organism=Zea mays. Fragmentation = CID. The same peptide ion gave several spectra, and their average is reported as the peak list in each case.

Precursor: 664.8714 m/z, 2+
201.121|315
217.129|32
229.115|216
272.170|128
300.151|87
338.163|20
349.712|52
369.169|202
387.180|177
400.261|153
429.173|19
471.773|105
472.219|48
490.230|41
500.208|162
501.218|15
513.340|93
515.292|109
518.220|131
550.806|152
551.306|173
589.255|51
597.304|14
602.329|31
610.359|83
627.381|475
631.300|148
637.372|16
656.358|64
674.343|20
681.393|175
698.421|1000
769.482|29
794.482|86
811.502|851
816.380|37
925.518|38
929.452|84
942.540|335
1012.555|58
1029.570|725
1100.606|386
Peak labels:
ion	m/z
y2 +PR	272.170
y3 +K	400.261
y4 +L	513.340
y5 +N	627.381
y6 +A	698.421
y6(2+)	349.712
y7 +L	811.502
y8 +M	942.540
y8(2+)	471.773
y9 +S	1029.570
y9(2+)	515.292
y10 +A	1100.606
y10(2+)	550.806
b2 +DL	229.115
b3 +A	300.151
b4 +S	387.180
b5 +M	518.220
b6 +L	631.300
b8 +AN	816.380
b9 +L	929.452
y5-NH3	610.359
y6-NH3	681.393
y7-NH3	794.482
y8-NH3	925.518
y9-NH3	1012.555
b4-H2O	369.169
b5-H2O	500.208
a2	201.121
a5	490.230
b5-H2O isotope	501.218
y10(2+) isotope	551.306
Interpretation: DLASMLANLKPR
Confidence: 99%
Formula: C57H101N17O17S; Calculated monoisotopic mass: 1327.7282 Da; Matched intensity: 95%; Residues whose order the peaks leave open: D1-L2, P11-R12